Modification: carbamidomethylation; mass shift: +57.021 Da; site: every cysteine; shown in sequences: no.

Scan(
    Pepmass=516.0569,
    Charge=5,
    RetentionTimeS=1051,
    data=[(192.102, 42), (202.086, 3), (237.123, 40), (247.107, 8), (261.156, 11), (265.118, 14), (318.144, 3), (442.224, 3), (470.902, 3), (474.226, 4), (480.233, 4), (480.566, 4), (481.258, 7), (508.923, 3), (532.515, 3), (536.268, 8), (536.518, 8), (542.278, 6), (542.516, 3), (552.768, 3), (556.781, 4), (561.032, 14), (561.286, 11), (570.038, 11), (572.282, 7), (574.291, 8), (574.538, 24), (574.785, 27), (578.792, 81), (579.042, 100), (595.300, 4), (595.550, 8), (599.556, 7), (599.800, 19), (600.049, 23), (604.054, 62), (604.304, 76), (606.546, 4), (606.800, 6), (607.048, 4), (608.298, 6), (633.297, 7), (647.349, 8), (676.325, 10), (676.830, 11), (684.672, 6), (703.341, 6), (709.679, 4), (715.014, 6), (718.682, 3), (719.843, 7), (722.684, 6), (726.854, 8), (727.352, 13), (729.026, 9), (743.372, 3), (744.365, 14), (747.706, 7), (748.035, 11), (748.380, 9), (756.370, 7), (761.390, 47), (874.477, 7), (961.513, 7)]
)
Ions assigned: a2 = 237.12; b2-H2O = 247.11; y2 = 261.16; b2 = 265.12; b3-H2O = 318.14; y8++ = 481.26; y5 = 647.35; y6-H2O = 743.37; y6-NH3 = 744.37; y19+++ = 747.71; y19+++ M+1 = 748.04; y6 = 761.39; y7 = 874.48; y8 = 961.51
Candidate: YTAVQRNSSEREGHSINTRENK [90%]
Modified residues: none; Molecular formula: C104H170N38O39; Theoretical neutral mass: 2575.2487 Da; Precursor error: -0.2 ppm; Protein's organism: Homo sapiens; Neutral mass: 2575.248 Da; Order taken from the database: Y1-T2, V4-H14, T18-E20, N21-K22

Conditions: The biological source of the sample is Homo sapiens. The sample: strain: U2OS; extract: His10-SUMO-2 conjugate purification (denaturing). The enzyme used for digestion was trypsin. Ion dissociation was performed by HCD.